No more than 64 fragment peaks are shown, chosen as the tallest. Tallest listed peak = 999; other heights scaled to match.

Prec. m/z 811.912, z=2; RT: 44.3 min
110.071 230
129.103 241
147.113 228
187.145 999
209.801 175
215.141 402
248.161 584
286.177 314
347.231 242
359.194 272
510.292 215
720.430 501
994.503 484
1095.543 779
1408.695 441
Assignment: TIANQTNC[Carbamidomethyl]PLYVTK
How sure: very high, 99%
Bonds covered: 9 of 13 | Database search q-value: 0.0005 | From protein: Dihydropyrimidinase-related protein 2 (Dpysl2, O08553) | Residues: 241-254 | Protein's organism: Mus musculus | Stretches of unproven order: T1-I2, N4-Q5, N7-C8, P9-L10
Peak labels: 187.15 -> a2+ | 1095.54 -> y9+ | 248.16 -> y2+ | 720.43 -> y6+ | 994.50 -> y8+ | 1408.70 -> y12+ | 215.14 -> b2+ | 286.18 -> b3+ | 347.23 -> y3+ | 129.10 -> y1-H2O+ | 147.11 -> y1+ | 510.29 -> y4+

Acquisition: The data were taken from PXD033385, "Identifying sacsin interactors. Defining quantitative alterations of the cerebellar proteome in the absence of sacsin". Species listed for the study: Homo sapiens and Mus musculus. Sample details: strain: C57BL/6; material: cerebellum; genotype: wild type; extract: whole tissue lysate (8 M urea); method: Orbitrap Exploris 480. Proteolytic enzyme: trypsin. Fragmentation method: HCD.